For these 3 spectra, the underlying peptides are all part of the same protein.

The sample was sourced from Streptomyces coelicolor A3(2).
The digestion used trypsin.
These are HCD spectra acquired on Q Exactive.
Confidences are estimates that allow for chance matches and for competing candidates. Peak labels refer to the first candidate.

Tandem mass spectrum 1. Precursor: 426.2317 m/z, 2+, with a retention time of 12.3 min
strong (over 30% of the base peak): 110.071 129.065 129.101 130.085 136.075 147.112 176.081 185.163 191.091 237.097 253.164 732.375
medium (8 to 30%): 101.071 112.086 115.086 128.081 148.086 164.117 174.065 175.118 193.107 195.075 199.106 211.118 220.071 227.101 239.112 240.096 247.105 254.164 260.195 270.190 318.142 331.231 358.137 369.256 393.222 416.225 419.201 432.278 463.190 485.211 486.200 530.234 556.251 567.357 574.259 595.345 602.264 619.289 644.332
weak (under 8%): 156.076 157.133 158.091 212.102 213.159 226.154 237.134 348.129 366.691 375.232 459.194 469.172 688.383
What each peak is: 147.11 is y1; 260.20 is y2; 331.23 is y3; 432.28 is y4; 595.35 is y5; 129.10 is y1-H2O; 130.09 is y1-NH3; 239.11 is b2-H2O; 240.10 is b2-NH3; 574.26 is b5-H2O; 101.07 is a1; 136.08 is immonium Y
Suggested sequence: QQYTAIK
Estimated probability: 99%
Not ruled out: none

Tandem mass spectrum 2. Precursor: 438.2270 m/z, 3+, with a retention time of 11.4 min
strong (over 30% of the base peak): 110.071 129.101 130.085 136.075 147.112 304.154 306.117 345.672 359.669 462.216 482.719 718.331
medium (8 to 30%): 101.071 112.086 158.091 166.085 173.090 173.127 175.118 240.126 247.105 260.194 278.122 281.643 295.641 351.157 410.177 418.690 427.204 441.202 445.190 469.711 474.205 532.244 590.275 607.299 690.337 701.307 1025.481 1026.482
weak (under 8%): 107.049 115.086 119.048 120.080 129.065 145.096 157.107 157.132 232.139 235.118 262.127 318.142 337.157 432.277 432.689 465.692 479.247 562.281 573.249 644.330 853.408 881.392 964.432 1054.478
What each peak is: 147.11 is y1; 260.19 is y2; 432.28 is y4; 306.12 is b3; 462.22 is b4; 590.28 is b5; 295.64 is b5++; 718.33 is b6; 359.67 is b6++; 881.39 is b7; 441.20 is b7++; 129.10 is y1-H2O; 130.09 is y1-NH3; 445.19 is b4-NH3; 573.25 is b5-NH3; 701.31 is b6-NH3; 351.16 is b6-NH3++; 432.69 is b7-NH3++; 964.43 is b8-H2O; 482.72 is b8-H2O++; 278.12 is a3; 562.28 is a5; 690.34 is a6; 145.10 is TA-CO internal; 173.09 is TA internal; 101.07 is immonium Q; 110.07 is immonium H; 112.09 is immonium R-NH3; 136.08 is immonium Y
Suggested sequence: (pyro)-QGHRQQYTAIK
Estimated probability: 99%
Not ruled out: none

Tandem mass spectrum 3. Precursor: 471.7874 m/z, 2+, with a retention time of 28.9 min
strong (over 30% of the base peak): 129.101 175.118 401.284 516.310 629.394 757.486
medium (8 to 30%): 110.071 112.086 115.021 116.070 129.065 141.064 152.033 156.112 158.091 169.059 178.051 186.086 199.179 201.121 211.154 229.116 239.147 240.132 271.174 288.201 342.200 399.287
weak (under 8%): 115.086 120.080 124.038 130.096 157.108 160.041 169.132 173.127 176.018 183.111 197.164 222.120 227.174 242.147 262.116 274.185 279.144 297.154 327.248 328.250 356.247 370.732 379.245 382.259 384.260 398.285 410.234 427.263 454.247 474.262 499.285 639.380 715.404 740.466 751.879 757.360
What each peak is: 175.12 is y1; 288.20 is y2; 401.28 is y3; 516.31 is y4; 629.39 is y5; 757.49 is y6; 379.25 is y6++; 186.09 is b2; 427.26 is b4; 157.11 is y1-H2O; 271.17 is y2-NH3; 384.26 is y3-NH3; 499.29 is y4-NH3; 740.47 is y6-NH3; 370.73 is y6-NH3++; 169.06 is b2-NH3; 297.15 is b3-NH3; 410.23 is b4-NH3; 158.09 is a2; 199.18 is IL-CO internal; 201.12 is ID-CO internal; 227.17 is IL internal; 229.12 is ID internal; 342.20 is IDI internal; 112.09 is immonium R-NH3
Suggested sequence: GQKIDILR
Estimated probability: 99%
Not ruled out: none

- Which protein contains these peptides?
  Large ribosomal subunit protein bL21 (rplU, Q9L1I0).

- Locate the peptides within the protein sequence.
  GQKIDILR (69-76), QGHRQQYTAIK (87-97), QQYTAIK (91-97).

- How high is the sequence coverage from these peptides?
  Of the 106 residues in the protein, the peptides cover 19, or 18%.